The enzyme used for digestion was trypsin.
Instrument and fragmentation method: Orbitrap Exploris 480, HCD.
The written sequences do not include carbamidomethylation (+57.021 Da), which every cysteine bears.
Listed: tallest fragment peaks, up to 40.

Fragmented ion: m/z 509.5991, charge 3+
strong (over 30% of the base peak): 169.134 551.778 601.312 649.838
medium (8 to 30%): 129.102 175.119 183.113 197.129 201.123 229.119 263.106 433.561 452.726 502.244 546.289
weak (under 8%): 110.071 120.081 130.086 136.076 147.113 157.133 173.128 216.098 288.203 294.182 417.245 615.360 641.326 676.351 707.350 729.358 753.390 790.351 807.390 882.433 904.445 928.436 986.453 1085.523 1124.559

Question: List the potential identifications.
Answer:
  LDPVVGREDEIER | very high

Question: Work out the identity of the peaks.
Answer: 169.134 int. PV-CO, 175.119 y1+, 197.129 int. PV, 201.123 a2+, 229.119 b2+, 417.245 y3+, 433.561 y11+++, 502.244 y8++, 546.289 y4+, 551.778 y9++, 601.312 y10++, 641.326 y11-NH3++, 649.838 y11++, 707.350 y12++, 790.351 y6+, 986.453 y8-NH3+, 1085.523 y9-NH3+